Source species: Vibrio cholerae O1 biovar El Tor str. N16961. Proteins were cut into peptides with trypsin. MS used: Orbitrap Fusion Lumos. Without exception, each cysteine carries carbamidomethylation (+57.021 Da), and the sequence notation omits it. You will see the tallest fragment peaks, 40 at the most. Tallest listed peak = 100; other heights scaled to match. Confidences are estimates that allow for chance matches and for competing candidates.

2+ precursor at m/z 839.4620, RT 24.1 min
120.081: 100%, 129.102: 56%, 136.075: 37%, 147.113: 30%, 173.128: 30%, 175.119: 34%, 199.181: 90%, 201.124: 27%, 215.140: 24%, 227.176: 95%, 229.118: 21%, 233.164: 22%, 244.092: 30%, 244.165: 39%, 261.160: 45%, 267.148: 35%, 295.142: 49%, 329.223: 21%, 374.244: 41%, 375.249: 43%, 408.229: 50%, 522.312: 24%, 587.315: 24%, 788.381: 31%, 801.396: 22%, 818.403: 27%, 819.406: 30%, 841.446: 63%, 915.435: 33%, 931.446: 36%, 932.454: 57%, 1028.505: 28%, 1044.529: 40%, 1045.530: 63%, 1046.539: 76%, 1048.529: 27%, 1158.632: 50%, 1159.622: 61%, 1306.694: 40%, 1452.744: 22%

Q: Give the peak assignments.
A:
| m/z | ion |
|---|---|
| 147.11 | y1 |
| 244.17 | y2 |
| 587.32 | y5 |
| 931.45 | y8 |
| 1044.53 | y9 |
| 227.18 | b2 |
| 374.24 | b3 |
| 1306.69 | b11 |
| 129.10 | y1-H2O |
| 199.18 | a2 |
| 408.23 | int LFF |
| 120.08 | immonium F |

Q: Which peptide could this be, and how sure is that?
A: LLFFLLNTETNQPK
Confidence in the match: 99%
Close rivals: -

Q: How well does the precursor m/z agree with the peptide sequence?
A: -2.6 ppm, based on a calculated m/z of 839.4642.

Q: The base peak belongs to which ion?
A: The peak at m/z 120.081 is assigned to immonium F, which represents the immonium ion of phenylalanine.

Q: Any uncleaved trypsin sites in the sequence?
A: Zero missed sites.

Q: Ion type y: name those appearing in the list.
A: y1, y2, y5, y8 and y9.